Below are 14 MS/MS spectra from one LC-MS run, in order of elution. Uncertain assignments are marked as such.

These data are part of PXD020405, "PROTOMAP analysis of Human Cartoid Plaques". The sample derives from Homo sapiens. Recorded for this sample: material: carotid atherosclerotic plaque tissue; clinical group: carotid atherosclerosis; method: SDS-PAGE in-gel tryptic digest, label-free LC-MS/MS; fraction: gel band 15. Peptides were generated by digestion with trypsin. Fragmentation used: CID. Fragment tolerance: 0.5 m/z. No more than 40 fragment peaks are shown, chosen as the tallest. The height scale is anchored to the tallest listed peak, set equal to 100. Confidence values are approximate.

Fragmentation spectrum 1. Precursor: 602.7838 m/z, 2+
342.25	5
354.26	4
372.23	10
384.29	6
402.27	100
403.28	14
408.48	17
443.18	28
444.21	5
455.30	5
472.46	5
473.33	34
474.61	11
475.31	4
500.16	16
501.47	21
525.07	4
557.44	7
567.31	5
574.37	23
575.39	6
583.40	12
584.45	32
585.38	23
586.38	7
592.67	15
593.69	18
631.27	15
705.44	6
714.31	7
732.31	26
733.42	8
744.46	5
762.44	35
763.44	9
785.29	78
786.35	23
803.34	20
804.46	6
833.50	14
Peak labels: {"402.27": "y4", "473.33": "y5", "574.37": "y6", "705.44": "y7", "762.44": "y8", "833.50": "y9", "372.23": "b4", "443.18": "b5", "500.16": "b6", "631.27": "b7", "732.31": "b8", "803.34": "b9", "384.29": "y4-H2O", "455.30": "y5-H2O", "744.46": "y8-H2O", "354.26": "b4-H2O", "714.31": "b8-H2O", "785.29": "b9-H2O", "593.69": "p-H2O++", "403.28": "y4 iso1", "444.21": "b5 iso1", "575.39": "y6 iso1", "733.42": "b8 iso1", "763.44": "y8 iso1", "804.46": "b9 iso1"}
Best candidate: (fo)-GASQAGMTAPGTK
Posterior probability: 90%
Alternative assignments: n/a

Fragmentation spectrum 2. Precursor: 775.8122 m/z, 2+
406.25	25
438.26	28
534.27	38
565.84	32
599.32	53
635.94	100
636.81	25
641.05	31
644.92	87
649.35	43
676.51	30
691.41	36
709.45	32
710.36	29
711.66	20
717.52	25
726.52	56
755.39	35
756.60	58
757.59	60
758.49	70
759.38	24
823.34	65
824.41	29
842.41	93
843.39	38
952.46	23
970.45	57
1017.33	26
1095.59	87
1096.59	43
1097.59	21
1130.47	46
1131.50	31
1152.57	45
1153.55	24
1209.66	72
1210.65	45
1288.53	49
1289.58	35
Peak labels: {"406.25": "y3", "534.27": "y4", "649.35": "y5", "823.34": "y6", "970.45": "y7", "1130.47": "y8", "565.84": "y8++", "1288.53": "y10", "644.92": "y10++", "726.52": "y11++", "1017.33": "b8", "952.46": "y7-H2O", "717.52": "y11-H2O++", "824.41": "y6 iso1", "1131.50": "y8 iso1", "1289.58": "y10 iso1"}
Best candidate: VYGTC(cam)FC(pam)DQAC(cam)R
Posterior probability: 90%
Alternative assignments: n/a

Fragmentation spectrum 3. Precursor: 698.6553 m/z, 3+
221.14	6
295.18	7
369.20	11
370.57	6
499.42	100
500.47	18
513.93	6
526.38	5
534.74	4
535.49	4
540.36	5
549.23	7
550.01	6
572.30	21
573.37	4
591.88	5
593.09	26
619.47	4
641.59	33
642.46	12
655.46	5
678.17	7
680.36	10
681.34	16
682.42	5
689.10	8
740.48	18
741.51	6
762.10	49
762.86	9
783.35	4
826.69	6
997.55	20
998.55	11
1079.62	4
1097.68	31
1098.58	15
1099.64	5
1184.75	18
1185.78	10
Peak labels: {"740.48": "y6", "997.55": "y8", "499.42": "y8++", "534.74": "y9++", "591.88": "y11++", "762.10": "y14++", "826.69": "y15++", "572.30": "b5", "513.93": "b10++", "1097.68": "b11", "549.23": "b11++", "678.17": "b13++", "1079.62": "b11-H2O", "540.36": "b11-H2O++", "573.37": "b5 iso1", "741.51": "y6 iso1", "998.55": "y8 iso1", "1098.58": "b11 iso1"}
Best candidate: SVQQEPQN(deam)GGAPC(cam)PPLEER
Posterior probability: 85%
Alternative assignments: SVQQEPQ(deam)NGGAPC(cam)PPLEER (5%)
Localization is not certain.

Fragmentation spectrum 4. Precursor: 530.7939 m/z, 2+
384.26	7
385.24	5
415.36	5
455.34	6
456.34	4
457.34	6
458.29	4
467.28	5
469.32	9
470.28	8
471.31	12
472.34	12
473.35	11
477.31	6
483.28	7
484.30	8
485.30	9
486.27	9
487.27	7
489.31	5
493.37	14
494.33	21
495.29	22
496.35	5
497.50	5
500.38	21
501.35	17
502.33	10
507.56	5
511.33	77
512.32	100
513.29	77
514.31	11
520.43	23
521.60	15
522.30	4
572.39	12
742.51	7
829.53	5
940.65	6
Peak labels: {"572.39": "y6", "742.51": "y8", "829.53": "y9", "415.36": "y9++", "489.31": "b5", "455.34": "y5-H2O", "471.31": "b5-H2O"}
Best candidate: C(pam)GSGIVGAVVK
Posterior probability: 40%
Alternative assignments: n/a

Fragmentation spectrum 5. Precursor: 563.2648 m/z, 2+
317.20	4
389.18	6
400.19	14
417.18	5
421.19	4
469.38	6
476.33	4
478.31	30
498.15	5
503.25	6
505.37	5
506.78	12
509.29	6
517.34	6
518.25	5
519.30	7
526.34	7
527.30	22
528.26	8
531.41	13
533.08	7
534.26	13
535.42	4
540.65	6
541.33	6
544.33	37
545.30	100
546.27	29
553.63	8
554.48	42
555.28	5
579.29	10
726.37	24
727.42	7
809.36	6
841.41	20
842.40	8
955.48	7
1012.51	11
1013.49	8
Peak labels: {"317.20": "y3", "579.29": "y5", "726.37": "y6", "841.41": "y7", "421.19": "y7++", "955.48": "y8", "478.31": "y8++", "1012.51": "y9", "506.78": "y9++", "400.19": "b4", "809.36": "b7", "519.30": "a5", "554.48": "p-H2O++", "727.42": "y6 iso1", "842.40": "y7 iso1", "1013.49": "y9 iso1"}
Best candidate: IGNN(deam)FM(ox)DGLK
Posterior probability: 95%
Alternative assignments: n/a

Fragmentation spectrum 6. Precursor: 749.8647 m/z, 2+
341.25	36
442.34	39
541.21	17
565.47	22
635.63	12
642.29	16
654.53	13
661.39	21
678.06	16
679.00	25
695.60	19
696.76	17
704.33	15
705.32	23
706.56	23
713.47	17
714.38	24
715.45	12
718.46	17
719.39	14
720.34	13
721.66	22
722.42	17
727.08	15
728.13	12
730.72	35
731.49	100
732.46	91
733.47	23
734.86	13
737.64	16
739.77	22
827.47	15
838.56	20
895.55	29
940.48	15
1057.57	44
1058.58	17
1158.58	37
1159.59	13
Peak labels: {"341.25": "y3", "442.34": "y4", "654.53": "y6", "838.56": "y8", "895.55": "y9", "661.39": "b6", "1057.57": "b10", "1158.58": "b11", "940.48": "b9-H2O", "1058.58": "b10 iso1", "1159.59": "b11 iso1"}
Best candidate: (fo)-GTC(cam)EQGPSIVTPPK
Posterior probability: 35%
Alternative assignments: n/a

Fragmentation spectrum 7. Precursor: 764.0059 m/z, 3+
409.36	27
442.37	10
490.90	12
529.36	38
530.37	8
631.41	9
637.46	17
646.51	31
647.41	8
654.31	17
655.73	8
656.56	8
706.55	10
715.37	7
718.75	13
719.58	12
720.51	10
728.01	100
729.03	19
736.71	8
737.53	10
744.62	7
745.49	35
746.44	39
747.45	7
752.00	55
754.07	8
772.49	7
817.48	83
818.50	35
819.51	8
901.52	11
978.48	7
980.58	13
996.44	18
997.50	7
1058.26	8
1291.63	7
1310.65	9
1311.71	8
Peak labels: {"737.53": "y15++", "817.48": "b9", "655.73": "b15++", "1058.26": "b23++", "442.37": "y9-H3PO4++", "631.41": "y13-H3PO4++", "996.44": "y22-H3PO4++", "1291.63": "b15-H2O", "646.51": "b15-H2O++", "409.36": "y3 or b9++", "818.50": "b9 iso1"}
Best candidate: ISSSKGSLGGGFSSGGFS(ph)GGSFSR
Posterior probability: 15%
Alternative assignments: ISSSKGSLGGGFSSGGFSGGSFS(ph)R (10%); ISSSKGSLGGGFSSGGFSGGS(ph)FSR (5%); ISSSKGSLGGGFS(ph)SGGFSGGSFSR (5%)
Localization is not certain.

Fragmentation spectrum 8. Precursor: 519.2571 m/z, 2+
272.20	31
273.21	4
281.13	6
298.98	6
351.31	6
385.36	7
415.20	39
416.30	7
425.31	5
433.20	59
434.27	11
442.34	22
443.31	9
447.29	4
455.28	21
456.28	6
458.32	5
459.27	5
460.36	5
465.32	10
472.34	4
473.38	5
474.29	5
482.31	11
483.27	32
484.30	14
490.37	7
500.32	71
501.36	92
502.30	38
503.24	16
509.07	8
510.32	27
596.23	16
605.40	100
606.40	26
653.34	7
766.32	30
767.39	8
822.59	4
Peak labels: {"272.20": "y2", "385.36": "y3", "442.34": "y4", "605.40": "y5", "433.20": "b4", "596.23": "b5", "653.34": "b6", "766.32": "b7", "425.31": "y4-NH3", "415.20": "b4-H2O", "510.32": "p-H2O++", "416.30": "b4-H2O iso1", "434.27": "b4 iso1", "443.31": "y4 iso1", "606.40": "y5 iso1", "767.39": "b7 iso1"}
Best candidate: (fo)-GM(ox)TVYGLPR
Posterior probability: 85%
Alternative assignments: n/a

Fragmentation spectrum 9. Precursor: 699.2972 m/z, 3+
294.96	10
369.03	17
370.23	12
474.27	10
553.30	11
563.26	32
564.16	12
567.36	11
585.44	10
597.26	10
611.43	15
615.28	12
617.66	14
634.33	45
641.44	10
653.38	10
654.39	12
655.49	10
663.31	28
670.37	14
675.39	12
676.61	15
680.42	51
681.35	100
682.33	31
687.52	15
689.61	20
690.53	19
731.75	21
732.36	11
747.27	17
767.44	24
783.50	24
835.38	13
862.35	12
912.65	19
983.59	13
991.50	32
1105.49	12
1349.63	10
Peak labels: {"563.26": "y5", "634.33": "y6", "747.27": "y7", "862.35": "y8", "835.38": "b7", "617.66": "b11++", "1349.63": "b12", "675.39": "b12++", "731.75": "b13++", "767.44": "b14++", "670.37": "b6-H2O", "553.30": "y10++ or b10++", "991.50": "y9 or b9", "1105.49": "y10 or b10", "564.16": "y5 iso1"}
Best candidate: (fo)-GDRSEDFGVNEDLADSDAR
Posterior probability: 25%
Alternative assignments: GDRS(fo)EDFGVNEDLADSDAR (5%)
Localization is not certain.

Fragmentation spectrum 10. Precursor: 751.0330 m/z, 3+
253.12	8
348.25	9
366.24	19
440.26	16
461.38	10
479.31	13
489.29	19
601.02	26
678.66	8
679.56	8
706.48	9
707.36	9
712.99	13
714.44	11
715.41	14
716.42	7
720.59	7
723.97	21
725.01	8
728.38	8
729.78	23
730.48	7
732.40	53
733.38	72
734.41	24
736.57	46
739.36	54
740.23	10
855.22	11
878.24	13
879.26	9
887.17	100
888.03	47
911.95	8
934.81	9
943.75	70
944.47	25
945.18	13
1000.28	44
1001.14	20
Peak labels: {"887.17": "y16++", "943.75": "y17++", "1000.28": "y18++", "712.99": "y19+++", "253.12": "b2", "366.24": "b3", "479.31": "b4", "679.56": "b12++", "715.41": "y13-H2O++", "461.38": "b4-H2O"}
Best candidate: N(deam)HILPPMDHSTISLQM(ox)GTNK
Posterior probability: 35%
Alternative assignments: n/a

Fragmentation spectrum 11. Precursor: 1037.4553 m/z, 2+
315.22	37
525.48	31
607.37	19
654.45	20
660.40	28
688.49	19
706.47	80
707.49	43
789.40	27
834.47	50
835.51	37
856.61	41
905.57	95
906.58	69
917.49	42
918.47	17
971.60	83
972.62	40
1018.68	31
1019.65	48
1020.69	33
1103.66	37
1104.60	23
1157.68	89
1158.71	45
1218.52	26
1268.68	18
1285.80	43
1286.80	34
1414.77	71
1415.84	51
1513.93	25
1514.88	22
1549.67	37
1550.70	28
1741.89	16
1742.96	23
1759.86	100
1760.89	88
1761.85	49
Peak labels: none
Best candidate: unassigned

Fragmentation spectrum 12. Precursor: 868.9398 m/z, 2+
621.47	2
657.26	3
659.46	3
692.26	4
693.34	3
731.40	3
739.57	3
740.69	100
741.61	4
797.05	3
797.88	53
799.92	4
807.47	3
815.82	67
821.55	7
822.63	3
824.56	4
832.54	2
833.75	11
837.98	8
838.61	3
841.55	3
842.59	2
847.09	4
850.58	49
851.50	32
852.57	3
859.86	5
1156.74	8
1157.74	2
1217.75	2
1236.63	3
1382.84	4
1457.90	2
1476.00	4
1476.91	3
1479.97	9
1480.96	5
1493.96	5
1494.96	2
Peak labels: {"821.55": "y7", "1156.74": "y10", "1382.84": "y12", "1479.97": "y13", "740.69": "y13++", "1217.75": "b11", "1493.96": "b13", "1476.00": "b13-H2O", "822.63": "y7 iso1", "1157.74": "y10 iso1", "1480.96": "y13 iso1", "1494.96": "b13 iso1"}
Best candidate: (fo)-TKPPEGYDTVTLYPK
Posterior probability: 85%
Alternative assignments: T(fo)KPPEGYDTVTLYPK (5%)
Localization is not certain.

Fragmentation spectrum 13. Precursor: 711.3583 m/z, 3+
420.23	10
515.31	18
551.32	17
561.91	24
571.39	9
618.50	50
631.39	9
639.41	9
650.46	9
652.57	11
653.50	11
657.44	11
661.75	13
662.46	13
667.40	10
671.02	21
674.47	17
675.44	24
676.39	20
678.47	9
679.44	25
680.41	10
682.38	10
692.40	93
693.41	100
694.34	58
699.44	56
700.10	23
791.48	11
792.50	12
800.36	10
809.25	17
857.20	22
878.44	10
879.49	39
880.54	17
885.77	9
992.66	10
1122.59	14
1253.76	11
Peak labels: {"420.23": "y4", "551.32": "y5", "679.44": "y6", "792.50": "y7", "879.49": "y8", "992.66": "y9", "515.31": "b5", "1253.76": "b12", "671.02": "b13++", "791.48": "b15++", "857.20": "b16++", "885.77": "b17++", "1122.59": "b11-H2O", "561.91": "b11-H2O++", "618.50": "b12-H2O++", "680.41": "y6 iso1", "880.54": "y8 iso1"}
Best candidate: LGTDQPLDQATISLQMGTN(deam)K
Posterior probability: 85%
Alternative assignments: n/a

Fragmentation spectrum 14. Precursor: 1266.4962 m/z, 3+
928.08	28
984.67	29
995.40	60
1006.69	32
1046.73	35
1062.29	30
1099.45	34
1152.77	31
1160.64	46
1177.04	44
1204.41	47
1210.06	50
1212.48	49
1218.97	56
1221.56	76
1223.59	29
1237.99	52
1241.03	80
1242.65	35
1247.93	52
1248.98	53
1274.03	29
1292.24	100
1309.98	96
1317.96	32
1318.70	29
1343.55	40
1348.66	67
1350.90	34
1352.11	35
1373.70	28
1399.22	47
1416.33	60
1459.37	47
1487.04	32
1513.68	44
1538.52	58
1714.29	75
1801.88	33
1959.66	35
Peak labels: {"928.08": "y16++", "1152.77": "b20++", "1538.52": "b27++", "1062.29": "y19-H2O++"}
Best candidate: GRC(cam)IDGQC(cam)IC(cam)DDGFTGEDC(cam)SQLAC(cam)PSDC(cam)NDQGK at M+2
Posterior probability: 40%
Alternative assignments: n/a